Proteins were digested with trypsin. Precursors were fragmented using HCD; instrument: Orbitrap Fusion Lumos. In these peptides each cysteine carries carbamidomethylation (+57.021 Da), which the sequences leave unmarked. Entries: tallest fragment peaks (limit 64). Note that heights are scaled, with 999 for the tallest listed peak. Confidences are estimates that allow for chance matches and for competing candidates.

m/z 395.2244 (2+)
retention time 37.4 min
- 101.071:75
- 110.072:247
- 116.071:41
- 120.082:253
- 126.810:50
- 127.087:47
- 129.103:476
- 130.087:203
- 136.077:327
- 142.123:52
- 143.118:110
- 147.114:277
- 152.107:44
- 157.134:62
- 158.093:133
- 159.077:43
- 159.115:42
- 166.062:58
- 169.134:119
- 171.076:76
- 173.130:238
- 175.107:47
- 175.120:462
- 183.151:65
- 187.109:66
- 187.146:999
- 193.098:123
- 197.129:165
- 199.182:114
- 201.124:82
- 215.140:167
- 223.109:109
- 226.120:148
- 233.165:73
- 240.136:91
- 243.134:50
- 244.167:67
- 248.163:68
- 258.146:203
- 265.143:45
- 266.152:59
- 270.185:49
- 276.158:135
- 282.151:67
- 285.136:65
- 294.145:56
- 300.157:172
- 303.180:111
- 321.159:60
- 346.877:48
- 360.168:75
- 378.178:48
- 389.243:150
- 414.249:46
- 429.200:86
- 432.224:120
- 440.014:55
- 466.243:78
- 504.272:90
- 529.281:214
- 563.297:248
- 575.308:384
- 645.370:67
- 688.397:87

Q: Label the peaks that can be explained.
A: 147.114 [y1 +K] | 276.158 [y2 +E] | 389.243 [y3 +L] | 504.272 [y4 +D] | 575.308 [y5 +A] | 688.397 [y6 +L] | 215.140 [b2 +TL] | 129.103 [y1-H2O] | 130.087 [y1-NH3] | 258.146 [y2-H2O] | 197.129 [b2-H2O] | 187.146 [a2] | 300.157 [internal LAD] | 429.200 [internal ADLE]

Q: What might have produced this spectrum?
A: TLADLEK (0.99)

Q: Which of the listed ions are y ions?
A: y1, y2, y3, y4, y5 and y6.

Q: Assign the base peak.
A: m/z 187.146 is identified as a2, representing the first 2 residues (TL), charge 1+, minus CO.

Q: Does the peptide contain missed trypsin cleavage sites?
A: No.

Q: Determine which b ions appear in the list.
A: b2.